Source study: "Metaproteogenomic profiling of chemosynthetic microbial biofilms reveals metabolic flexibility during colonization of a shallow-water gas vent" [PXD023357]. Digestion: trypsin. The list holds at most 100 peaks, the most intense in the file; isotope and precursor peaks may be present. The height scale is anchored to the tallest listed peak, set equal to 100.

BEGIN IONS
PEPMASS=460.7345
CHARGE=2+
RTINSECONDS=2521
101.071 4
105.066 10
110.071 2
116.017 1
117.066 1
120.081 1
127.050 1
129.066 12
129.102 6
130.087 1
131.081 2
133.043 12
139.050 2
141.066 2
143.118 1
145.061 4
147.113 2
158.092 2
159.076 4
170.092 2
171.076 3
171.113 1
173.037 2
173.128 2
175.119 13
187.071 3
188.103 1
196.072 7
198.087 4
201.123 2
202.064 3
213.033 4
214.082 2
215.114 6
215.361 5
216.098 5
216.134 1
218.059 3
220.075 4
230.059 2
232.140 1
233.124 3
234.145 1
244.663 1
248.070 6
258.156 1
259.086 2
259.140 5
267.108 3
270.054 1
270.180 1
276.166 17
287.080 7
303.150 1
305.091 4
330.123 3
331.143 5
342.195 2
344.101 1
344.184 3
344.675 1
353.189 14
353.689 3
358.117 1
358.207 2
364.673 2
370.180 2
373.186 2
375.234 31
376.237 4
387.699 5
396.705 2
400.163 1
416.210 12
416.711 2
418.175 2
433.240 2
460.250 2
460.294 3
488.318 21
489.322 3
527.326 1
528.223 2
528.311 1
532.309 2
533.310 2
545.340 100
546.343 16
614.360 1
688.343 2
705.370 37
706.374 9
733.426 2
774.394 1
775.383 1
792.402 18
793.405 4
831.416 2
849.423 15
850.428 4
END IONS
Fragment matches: 101.071 = a2, 117.066 = internal-GS-CO, 127.050 = internal-GS-H2O, 129.066 = b2, 133.043 = immonium C(cam), 143.118 = internal-GL-CO, 145.061 = internal-GS, 158.092 = y1-NH3, 171.113 = internal-GL, 173.128 = internal-VT-CO, 175.119 = y1, 188.103 = a3, 198.087 = b3-H2O, 201.123 = internal-VT, 216.098 = b3, 218.059 = internal-C[Carbamidomethyl]G, 220.075 = internal-SC[Carbamidomethyl]-CO, 230.059 = internal-SC[Carbamidomethyl]-H2O, 244.663 = y4++, 248.070 = internal-SC[Carbamidomethyl], 258.156 = y2-H2O, 259.140 = y2-NH3, 270.180 = internal-GLV, 276.166 = y2, 287.080 = internal-GSC[Carbamidomethyl]-H2O, 305.091 = internal-GSC[Carbamidomethyl], 331.143 = internal-C[Carbamidomethyl]GL, 344.184 = y6-H2O++, 344.675 = y6-NH3++, 353.189 = y6++, 353.689 = y6++ M+1, 358.117 = b4-H2O, 358.207 = y3-NH3, 375.234 = y3, 376.237 = y3 M+1, 387.699 = y7-H2O++, 396.705 = y7++, 416.210 = y8-H2O++, 416.711 = y8-H2O++ M+1, 418.175 = internal-SC[Carbamidomethyl]GL, 488.318 = y4, 489.322 = y4 M+1, 527.326 = y5-H2O, 528.223 = b6-H2O, 528.311 = y5-NH3, 545.340 = y5, 546.343 = y5 M+1, 688.343 = y6-NH3, 705.370 = y6, 706.374 = y6 M+1, 774.394 = y7-H2O, 775.383 = y7-NH3, 792.402 = y7, 793.405 = y7 M+1, 831.416 = y8-H2O, 849.423 = y8, 850.428 = y8 M+1
First choice: AGSC[Carbamidomethyl]GLVTR (99%)
Elemental formula: C36H65N13O13S
Theoretical neutral mass: 919.4546 Da
Precursor error: -0.1 ppm
Intensity explained: 81%
Backbone bonds with an ion: 8 of 8
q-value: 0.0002
Precursor neutral mass: 919.454 Da
Order not fixed by the main ion series: none